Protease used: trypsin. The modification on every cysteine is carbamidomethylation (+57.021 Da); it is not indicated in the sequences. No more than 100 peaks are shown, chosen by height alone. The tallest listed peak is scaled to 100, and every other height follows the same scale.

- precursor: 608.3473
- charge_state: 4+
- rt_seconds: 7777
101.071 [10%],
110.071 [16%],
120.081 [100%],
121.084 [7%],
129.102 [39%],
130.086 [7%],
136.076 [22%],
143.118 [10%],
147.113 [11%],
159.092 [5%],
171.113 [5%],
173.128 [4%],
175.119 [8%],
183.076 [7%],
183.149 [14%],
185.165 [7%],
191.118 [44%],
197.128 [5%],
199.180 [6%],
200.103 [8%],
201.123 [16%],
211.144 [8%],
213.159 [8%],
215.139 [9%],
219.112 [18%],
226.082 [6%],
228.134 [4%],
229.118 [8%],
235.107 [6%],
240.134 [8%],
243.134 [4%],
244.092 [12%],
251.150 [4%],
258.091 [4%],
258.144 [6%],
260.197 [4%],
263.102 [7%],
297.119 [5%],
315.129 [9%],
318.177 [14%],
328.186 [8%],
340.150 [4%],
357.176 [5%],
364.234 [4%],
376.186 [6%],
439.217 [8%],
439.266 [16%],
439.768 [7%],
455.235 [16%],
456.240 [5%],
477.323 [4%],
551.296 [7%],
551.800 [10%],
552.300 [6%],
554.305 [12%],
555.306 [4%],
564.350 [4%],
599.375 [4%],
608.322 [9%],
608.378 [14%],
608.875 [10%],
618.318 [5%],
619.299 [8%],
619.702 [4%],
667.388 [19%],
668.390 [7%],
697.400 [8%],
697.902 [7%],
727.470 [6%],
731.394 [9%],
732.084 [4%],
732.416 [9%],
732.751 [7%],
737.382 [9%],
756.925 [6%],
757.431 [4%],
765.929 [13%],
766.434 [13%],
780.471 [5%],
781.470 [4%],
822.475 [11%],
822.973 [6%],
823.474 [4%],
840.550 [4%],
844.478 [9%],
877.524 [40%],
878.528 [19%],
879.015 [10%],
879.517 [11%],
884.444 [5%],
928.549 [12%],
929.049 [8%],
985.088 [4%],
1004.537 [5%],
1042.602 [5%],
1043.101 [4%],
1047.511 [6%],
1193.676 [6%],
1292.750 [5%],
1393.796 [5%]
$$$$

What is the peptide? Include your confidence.
FAQDIVLLHTVGMKPIIVHGGGK
P(correct): 0.99
Close rivals: none found

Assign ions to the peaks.
ion	m/z
imm(Q)	101.071
imm(H)	110.071
imm(F)	120.081
imm(F) M+1	121.084
y1-H2O	129.102
y1-NH3	130.086
y1	147.113
int TV-CO	173.128
int PI-CO	183.149
int IV-CO	185.165
a2	191.118
int AQ	200.103
int TV	201.123
int PI	211.144
int IV	213.159
b2	219.112
int DI	229.118
int TVG-H2O	240.134
int QD	244.092
int LH	251.150
int TVG	258.144
int AQD	315.129
y4	318.177
int DIV	328.186
int QDI	357.176
int LLH	364.234
y9++	439.266
y9++ M+1	439.768
y5	455.235
y5 M+1	456.240
y6	554.305
y6 M+1	555.306
y7	667.388
y7 M+1	668.390
y14++	697.400
y14++ M+1	697.902
y15-H2O++	756.925
y15-H2O++ M+1	757.431
y15++	765.929
y15++ M+1	766.434
y8	780.471
y8 M+1	781.470
y16++	822.475
y16++ M+1	822.973
y16++ M+2	823.474
y9	877.524
y9 M+1	878.528
y17++	879.015
y17++ M+1	879.517
y18++	928.549
y18++ M+1	929.049
y19++	985.088
y20++	1042.602
y20++ M+1	1043.101
y12	1193.676
y13	1292.750
y14	1393.796

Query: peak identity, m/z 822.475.
The peak at m/z 822.475 is y16++: the last 16 residues (LHTVGMKPIIVHGGGK), charge 2+.

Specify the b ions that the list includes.
b2.